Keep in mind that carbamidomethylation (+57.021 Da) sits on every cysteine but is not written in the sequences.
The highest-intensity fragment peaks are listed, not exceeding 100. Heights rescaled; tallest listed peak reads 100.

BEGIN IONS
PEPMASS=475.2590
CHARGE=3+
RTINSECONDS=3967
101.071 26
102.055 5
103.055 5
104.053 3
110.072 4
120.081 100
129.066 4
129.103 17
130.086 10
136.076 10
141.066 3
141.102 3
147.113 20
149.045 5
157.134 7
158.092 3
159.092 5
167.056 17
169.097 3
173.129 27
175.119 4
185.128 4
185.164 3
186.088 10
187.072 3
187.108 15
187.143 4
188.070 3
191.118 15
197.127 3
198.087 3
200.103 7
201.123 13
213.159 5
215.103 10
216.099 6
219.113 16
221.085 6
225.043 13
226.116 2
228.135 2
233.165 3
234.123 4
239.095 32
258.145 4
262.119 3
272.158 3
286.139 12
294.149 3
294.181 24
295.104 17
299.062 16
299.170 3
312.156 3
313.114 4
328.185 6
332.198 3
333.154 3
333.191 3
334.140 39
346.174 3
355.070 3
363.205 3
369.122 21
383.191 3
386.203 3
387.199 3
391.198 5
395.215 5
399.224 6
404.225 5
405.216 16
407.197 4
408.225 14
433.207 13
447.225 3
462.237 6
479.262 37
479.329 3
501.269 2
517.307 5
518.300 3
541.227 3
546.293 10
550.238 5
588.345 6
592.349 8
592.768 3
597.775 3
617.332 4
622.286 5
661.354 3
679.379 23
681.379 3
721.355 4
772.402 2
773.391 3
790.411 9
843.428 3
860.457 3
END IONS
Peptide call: FADVLAQSIANFK [secure]
Modified residues: none
Formula: C66H102N16O19
Calculated monoisotopic mass: 1422.7507 Da
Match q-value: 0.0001
Measured neutral mass: 1422.755 Da
Stretches of unproven order: F1-A2
Marked peaks: 101.07 [Q immonium]; 120.08 [F immonium]; 129.10 [y1-H2O]; 130.09 [y1-NH3]; 147.11 [y1]; 157.13 [internal LA-CO]; 158.09 [internal AN-CO]; 173.13 [internal SI-CO]; 185.13 [internal LA]; 185.16 [internal VL-CO]; 186.09 [internal AN]; 187.07 [internal AD]; 187.11 [internal DV-CO]; 191.12 [a2]; 198.09 [internal QS-H2O]; 200.10 [internal AQ]; 201.12 [internal SI]; 213.16 [internal VL]; 215.10 [internal DV]; 216.10 [internal QS]; 219.11 [b2]; 234.12 [internal NF-CO]; 262.12 [internal NF]; 272.16 [internal SIA]; 286.14 [internal ADV]; 294.18 [y2]; 299.17 [internal IAN]; 328.19 [internal DVL]; 333.15 [internal ANF]; 334.14 [b3]; 386.20 [internal SIAN]; 391.20 [y3-NH3]; 395.22 [y7-H2O²⁺]; 399.22 [internal ADVL]; 404.23 [y7²⁺]; 405.22 [a4]; 408.23 [y3]; 433.21 [b4]; 462.24 [y4-NH3]; 479.26 [y4]; 518.30 [a5]; 546.29 [b5]; 592.35 [y5]; 617.33 [b6]; 679.38 [y6]; 790.41 [y7-NH3]; 860.46 [y8-H2O]

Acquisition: Proteins were subjected to digestion with trypsin. Fragmented by HCD.